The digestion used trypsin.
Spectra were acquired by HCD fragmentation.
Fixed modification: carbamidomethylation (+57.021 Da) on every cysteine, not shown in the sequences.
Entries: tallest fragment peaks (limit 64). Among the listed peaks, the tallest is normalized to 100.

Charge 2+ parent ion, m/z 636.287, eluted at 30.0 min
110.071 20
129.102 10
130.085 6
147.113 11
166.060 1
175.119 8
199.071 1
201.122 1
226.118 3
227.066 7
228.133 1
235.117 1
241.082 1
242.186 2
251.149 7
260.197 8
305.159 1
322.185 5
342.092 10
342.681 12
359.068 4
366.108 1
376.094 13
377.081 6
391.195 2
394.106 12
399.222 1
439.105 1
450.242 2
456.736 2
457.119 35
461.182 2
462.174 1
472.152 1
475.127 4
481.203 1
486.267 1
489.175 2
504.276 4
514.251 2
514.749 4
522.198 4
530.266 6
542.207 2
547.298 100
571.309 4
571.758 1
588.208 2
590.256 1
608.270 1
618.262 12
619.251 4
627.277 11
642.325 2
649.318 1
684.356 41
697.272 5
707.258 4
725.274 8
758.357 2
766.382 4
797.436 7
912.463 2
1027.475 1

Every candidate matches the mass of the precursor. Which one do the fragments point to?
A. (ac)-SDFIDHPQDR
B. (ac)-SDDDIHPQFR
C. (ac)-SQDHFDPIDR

It's B: (ac)-SDDDIHPQFR. In terms of matched b and y ions, the counts are 4 for A, 16 for B and 2 for C.

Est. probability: 0.99
Annotation: 110.071 = immonium H, 175.119 = y(1)+, 226.118 = int PQ, 227.066 = b(2)-H2O+, 235.117 = int HP, 251.149 = int IH, 305.159 = y(2)-NH3+, 322.185 = y(2)+, 342.092 = b(3)-H2O+, 342.681 = y(5)++, 399.222 = y(6)++, 450.242 = y(3)+, 456.736 = y(7)++, 457.119 = b(4)-H2O+, 475.127 = b(4)+, 481.203 = int DDIH, 514.251 = y(8)++, 530.266 = y(4)-NH3+, 547.298 = y(4)+, 571.758 = y(9)++, 588.208 = b(5)+, 627.277 = parent-H2O++, 684.356 = y(5)+, 697.272 = a(6)+, 707.258 = b(6)-H2O+, 725.274 = b(6)+, 797.436 = y(6)+, 912.463 = y(7)+, 1027.475 = y(8)+